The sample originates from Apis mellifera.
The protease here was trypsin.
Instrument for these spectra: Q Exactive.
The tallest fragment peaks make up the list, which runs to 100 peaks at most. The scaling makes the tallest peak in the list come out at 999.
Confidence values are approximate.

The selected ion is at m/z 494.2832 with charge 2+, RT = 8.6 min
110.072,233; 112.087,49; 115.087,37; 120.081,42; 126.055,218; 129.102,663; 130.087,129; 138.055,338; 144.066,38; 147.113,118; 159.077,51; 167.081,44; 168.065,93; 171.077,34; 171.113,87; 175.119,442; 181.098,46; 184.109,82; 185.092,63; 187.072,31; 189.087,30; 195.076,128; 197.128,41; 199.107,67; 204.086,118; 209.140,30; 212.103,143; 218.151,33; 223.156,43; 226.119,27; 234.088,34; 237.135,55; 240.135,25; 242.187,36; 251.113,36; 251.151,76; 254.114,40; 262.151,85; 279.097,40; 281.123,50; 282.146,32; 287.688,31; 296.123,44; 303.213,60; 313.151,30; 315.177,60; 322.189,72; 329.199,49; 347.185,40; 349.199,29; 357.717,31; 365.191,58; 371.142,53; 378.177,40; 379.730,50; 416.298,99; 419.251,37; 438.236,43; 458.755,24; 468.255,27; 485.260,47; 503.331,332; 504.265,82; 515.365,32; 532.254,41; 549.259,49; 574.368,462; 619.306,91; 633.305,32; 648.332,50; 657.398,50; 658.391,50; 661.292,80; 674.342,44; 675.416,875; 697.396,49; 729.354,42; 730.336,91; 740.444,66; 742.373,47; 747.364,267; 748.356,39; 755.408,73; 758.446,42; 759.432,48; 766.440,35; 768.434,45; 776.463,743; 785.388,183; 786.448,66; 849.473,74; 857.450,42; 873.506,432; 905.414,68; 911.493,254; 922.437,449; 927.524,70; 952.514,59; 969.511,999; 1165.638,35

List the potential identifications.
NPTTASLKR
Assignment confidence: near certain

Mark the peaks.
112.087: immonium R-NH3, 175.119: y1+, 184.109: a2+, 195.076: b2-NH3+, 212.103: b2+, 287.688: y5++, 296.123: b3-NH3+, 303.213: y2+, 313.151: b3+, 379.730: y7-H2O++, 416.298: y3+, 503.331: y4+, 574.368: y5+, 658.391: y6-NH3+, 675.416: y6+, 758.446: y7-H2O+, 759.432: y7-NH3+, 776.463: y7+

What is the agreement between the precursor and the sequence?
Calculated m/z 494.2827 implies an error of +1.0 ppm.